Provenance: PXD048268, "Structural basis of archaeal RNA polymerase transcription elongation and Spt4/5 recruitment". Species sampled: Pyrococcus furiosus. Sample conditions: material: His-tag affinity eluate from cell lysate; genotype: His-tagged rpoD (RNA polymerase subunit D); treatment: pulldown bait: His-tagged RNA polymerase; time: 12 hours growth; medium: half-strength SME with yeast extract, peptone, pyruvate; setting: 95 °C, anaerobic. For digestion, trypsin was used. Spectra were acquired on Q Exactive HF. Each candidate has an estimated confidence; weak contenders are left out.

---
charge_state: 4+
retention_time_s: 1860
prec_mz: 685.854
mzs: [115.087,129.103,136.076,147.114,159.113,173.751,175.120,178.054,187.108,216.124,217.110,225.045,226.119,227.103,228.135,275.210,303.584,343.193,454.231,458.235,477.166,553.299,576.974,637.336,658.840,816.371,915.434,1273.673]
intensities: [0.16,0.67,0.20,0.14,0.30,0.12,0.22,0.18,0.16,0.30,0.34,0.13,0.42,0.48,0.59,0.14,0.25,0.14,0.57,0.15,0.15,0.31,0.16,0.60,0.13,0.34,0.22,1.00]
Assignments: 147.114 [y1 +K], 275.210 [y2 +K], 1273.673 [y11], 637.336 [y11 2+], 576.974 [y15 3+], 187.108 [b2 +VS], 816.371 [b7], 915.434 [b8 +V], 129.103 [y1-H2O], 159.113 [a2], 454.231 [internal PEVQ], 553.299 [internal PEVQV]
Best match: VSEEENKVPEVQVPQSSIDEELKK (confidence 90%)
Modifications: none
Elemental formula: C117H194N30O45
Matched intensity: 54%
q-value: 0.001
Organism: Pyrococcus furiosus
Order not fixed by the main ion series: V1-S2, E3-K7, E10-V13, P14-L22